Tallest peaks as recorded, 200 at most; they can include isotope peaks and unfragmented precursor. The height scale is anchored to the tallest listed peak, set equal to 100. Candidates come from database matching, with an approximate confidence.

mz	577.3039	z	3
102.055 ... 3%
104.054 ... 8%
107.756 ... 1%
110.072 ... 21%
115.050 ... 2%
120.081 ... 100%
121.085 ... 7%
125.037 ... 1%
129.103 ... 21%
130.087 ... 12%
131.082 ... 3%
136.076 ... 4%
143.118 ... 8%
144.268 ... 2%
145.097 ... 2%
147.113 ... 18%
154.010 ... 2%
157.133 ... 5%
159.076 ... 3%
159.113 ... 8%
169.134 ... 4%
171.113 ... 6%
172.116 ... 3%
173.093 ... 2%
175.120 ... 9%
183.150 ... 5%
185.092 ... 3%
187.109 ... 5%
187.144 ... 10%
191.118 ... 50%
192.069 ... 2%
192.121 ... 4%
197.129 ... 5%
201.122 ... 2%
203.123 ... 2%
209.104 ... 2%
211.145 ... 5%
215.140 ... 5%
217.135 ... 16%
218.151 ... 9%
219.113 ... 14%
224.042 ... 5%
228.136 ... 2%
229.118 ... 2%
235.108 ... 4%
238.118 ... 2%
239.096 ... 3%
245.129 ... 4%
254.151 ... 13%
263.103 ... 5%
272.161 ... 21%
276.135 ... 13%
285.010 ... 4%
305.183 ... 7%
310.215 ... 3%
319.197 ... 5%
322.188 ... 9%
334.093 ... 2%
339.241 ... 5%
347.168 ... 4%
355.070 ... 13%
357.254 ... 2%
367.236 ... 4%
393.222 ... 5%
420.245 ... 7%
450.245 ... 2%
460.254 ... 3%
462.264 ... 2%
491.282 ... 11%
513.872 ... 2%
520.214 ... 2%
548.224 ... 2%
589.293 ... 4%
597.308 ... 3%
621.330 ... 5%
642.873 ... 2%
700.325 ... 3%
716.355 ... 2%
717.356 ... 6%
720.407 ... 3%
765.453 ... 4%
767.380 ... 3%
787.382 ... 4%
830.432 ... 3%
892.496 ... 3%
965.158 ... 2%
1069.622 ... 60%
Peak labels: 175.120 (y1+ +R) | 347.168 (y3+ +GD) | 460.254 (y4+ +L) | 589.293 (y5+ +E) | 717.356 (y6+ +Q) | 830.432 (y7+ +I) | 716.355 (b6+) | 787.382 (b7+ +A) | 700.325 (y6-NH3+) | 102.055 (Imm-E)
Top hit: TKEEIDALIQELGDR
Est. probability: 90%
PTMs: none | Chemical formula: C73H124N20O28 | Precursor error: +0.3 ppm | Share of listed intensity explained: 6% | Bond coverage: 8 of 14 | Precursor neutral mass: 1728.890 Da | Residues the ladder does not order: T1-D6, G13-D14

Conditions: The sample was taken from Bacillus subtilis subsp. subtilis str. 168. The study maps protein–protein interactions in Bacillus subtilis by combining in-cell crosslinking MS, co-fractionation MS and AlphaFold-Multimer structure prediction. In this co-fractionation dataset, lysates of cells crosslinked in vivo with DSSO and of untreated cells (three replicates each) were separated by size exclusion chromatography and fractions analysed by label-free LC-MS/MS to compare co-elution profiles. Sample details: strain: 168. Digestion protease: trypsin. Tandem mass spectra were obtained on Q Exactive.